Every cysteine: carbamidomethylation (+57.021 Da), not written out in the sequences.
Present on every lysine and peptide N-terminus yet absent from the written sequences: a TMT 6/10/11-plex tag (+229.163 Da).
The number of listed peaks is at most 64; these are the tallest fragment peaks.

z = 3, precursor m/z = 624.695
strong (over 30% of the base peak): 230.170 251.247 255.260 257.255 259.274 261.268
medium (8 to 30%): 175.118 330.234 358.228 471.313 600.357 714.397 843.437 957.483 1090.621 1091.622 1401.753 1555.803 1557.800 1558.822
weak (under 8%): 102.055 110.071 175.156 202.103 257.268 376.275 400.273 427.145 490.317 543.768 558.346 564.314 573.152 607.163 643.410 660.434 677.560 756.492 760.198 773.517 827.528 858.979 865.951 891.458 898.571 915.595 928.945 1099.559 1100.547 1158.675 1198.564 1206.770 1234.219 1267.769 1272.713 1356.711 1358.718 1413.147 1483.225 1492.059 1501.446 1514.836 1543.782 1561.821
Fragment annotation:
* 175.118 = y1 +R
* 660.434 = y3 +QK
* 773.517 = y4 +L
* 915.595 = y6 +AA
* 1158.675 = y8 +EN
* 1272.713 = y9 +N
* 1401.753 = y10 +E
* 1514.836 = y11 +L
* 358.228 = b1 +Q
* 471.313 = b2 +L
* 600.357 = b3 +E
* 714.397 = b4 +N
* 843.437 = b5 +E
* 957.483 = b6 +N
* 1099.559 = b8 +AA
* 643.410 = y3-NH3
* 756.492 = y4-NH3
* 827.528 = y5-NH3
* 898.571 = y6-NH3
* 330.234 = a1
* 102.055 = immonium E
* 230.170 = intact tag
Candidate: QLENENAALQKR
Match confidence: 99%
PTMs: only the fixed ones | Theoretical neutral mass: 1871.0631 Da | Matched intensity: 29% | Bonds covered: 9 of 11 | Order not shown by the fragments: Q10-K11

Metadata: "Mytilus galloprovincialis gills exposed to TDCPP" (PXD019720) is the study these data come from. The biological material was derived from Mytilus galloprovincialis. Conditions of this sample: run type: fraction series; material: gills; mixed conditions: control, solvent control (acetone) and TDCPP 10 µg/L at 7 and 28 days; extract: high pH reversed-phase peptide fraction; fraction: fraction 4. Proteolytic enzyme: trypsin. Tandem mass spectra were obtained on LTQ Orbitrap Elite.